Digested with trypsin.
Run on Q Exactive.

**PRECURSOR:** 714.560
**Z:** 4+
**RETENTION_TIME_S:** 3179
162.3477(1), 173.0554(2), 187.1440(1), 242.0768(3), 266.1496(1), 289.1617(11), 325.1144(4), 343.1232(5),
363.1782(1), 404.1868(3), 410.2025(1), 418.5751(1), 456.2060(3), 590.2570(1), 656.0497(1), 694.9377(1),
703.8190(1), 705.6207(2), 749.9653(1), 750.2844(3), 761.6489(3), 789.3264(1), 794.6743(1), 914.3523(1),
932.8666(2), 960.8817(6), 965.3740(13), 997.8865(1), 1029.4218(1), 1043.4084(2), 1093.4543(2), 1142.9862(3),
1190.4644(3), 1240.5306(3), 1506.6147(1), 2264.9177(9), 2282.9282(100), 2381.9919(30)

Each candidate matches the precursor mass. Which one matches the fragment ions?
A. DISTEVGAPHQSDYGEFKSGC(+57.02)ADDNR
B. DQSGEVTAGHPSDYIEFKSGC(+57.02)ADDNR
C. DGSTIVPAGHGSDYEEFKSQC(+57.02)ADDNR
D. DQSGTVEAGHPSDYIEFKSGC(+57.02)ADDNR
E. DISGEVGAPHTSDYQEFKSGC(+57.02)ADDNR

Final answer: C, DGSTIVPAGHGSDYEEFKSQC(+57.02)ADDNR.

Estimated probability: 99%
Annotated peaks: 173.0554 = b2, 242.0768 = b3-H2O, 289.1617 = y2, 343.1232 = b4-H2O, 363.1782 = int(PAGH), 404.1868 = y3, 456.2060 = b5-H2O, 590.2570 = y5, 705.6207 = y18+++, 750.2844 = y6, 761.6489 = y20+++, 794.6743 = y21+++, 960.8817 = y16++, 965.3740 = y8, 1029.4218 = y17++, 1093.4543 = y9, 1240.5306 = y10, 2264.9177 = y20-H2O, 2282.9282 = y20, 2381.9919 = y21